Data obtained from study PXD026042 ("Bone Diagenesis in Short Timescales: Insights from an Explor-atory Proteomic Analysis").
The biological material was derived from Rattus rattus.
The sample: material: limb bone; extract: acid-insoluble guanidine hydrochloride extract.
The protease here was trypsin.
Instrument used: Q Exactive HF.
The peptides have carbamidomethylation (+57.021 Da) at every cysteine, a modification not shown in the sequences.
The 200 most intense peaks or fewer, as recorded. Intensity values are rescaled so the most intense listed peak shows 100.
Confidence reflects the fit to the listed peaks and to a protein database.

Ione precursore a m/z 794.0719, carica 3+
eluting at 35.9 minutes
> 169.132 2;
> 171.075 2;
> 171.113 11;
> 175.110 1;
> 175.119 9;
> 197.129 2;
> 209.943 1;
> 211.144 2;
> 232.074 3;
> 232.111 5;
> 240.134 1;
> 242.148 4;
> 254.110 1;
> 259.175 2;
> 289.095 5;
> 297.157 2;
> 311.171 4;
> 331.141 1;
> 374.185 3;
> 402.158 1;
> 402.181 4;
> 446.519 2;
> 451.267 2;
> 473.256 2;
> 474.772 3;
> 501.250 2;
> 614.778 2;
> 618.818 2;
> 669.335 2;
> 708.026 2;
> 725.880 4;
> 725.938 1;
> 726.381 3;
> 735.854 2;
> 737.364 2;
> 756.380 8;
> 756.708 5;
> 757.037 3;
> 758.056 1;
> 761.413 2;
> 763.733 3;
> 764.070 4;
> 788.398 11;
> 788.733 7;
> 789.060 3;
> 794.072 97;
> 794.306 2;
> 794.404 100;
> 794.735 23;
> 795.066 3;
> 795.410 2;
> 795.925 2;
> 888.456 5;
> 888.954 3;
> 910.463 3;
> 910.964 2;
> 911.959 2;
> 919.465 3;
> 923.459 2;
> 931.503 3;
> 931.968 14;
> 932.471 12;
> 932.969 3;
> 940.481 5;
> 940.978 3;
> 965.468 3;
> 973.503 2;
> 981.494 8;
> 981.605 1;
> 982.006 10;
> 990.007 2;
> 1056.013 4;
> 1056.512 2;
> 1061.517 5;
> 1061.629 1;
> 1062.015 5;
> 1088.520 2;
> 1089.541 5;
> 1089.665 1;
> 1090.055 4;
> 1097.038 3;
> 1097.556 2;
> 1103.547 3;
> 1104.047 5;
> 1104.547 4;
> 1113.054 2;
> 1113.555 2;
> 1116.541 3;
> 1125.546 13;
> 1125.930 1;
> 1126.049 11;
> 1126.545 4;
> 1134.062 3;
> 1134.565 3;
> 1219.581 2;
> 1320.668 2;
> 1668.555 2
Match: IGACVSGERLTGACGLNGRIYR, probability 0.99
Mass error: +1.6 ppm
Explained intensity: 80%
Bond coverage: 11 of 21
Order not fixed by the main ion series: S6-R9, G12-C14, G15-R19, I20-Y21
Peak assignments: parent^3+i 794.404, parent^3 794.072, parent^3+2i 794.735, y17-17^2 931.968, y21-17^2 1125.546, y17-17^2+i 932.471, parent-17^3 788.398, y21-17^2+i 1126.049, b2 171.113, y1 175.119, y21^3 756.380, y18-17^2 981.494, parent-17^3+i 788.733, y19-17^2+i 1062.015, y21^3+i 756.708, y16-17^2 888.456, internal GAC 289.095, y19-17^2 1061.517, b21^2+i 1104.047, y17^2 940.481, y21-17^2+2i 1126.545, b4 402.181, b3 242.148, b21^2+2i 1104.547, y13^2 725.880, a4 374.185, y17^2+i 940.978, y16-17^2+i 888.954, internal AC 232.074, y21^2 1134.062, y20-17^2 1097.038, y21^2+i 1134.565, y8-17 931.503, parent^3+3i 795.066, b21^2 1103.547, y13^2+i 726.381, y17-17^2+2i 932.969, y21^3+2i 757.037, b19^2 965.468, y8^2 474.772, y20^3 737.364, y6-17 761.413, y12^2 669.335, y11^2 618.818, b5 501.250, y18^2 990.007, y3 451.267, a5 473.256, internal ACV 331.141